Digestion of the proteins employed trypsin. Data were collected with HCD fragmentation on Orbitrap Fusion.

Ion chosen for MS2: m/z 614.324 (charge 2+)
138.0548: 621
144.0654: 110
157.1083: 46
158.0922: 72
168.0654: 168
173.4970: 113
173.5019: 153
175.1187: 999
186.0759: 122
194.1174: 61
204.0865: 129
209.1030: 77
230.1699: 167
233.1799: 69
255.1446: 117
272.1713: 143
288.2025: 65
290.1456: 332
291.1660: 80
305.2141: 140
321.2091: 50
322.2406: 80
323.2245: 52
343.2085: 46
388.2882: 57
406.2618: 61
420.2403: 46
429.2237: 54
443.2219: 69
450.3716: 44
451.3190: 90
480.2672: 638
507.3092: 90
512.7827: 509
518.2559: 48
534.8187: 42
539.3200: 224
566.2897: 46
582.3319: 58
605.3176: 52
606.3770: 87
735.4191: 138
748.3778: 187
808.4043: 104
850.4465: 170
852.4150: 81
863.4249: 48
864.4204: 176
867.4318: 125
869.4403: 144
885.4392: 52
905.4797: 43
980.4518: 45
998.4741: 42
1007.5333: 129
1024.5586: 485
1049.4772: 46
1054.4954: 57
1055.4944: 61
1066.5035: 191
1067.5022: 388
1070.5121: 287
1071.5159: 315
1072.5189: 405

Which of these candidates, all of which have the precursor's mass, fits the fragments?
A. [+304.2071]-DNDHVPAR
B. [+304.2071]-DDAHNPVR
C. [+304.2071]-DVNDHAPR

Answer: C, [+304.2071]-DVNDHAPR. Totals of matched b and y ions: 6 for A, 3 for B and 9 for C.

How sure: 95%
Fragment annotation: y1-H2O (157.1083) | y1-NH3 (158.0922) | y1 (175.1187) | y2-NH3 (255.1446) | y2 (272.1713) | cleaved tag (305.2141) | y3 (343.2085) | b1 (420.2403) | b5++ (443.2219) | y4 (480.2672) | parent-H2O++ (605.3176) | b4 (748.3778) | y7 (808.4043) | b5-H2O (867.4318) | b5 (885.4392)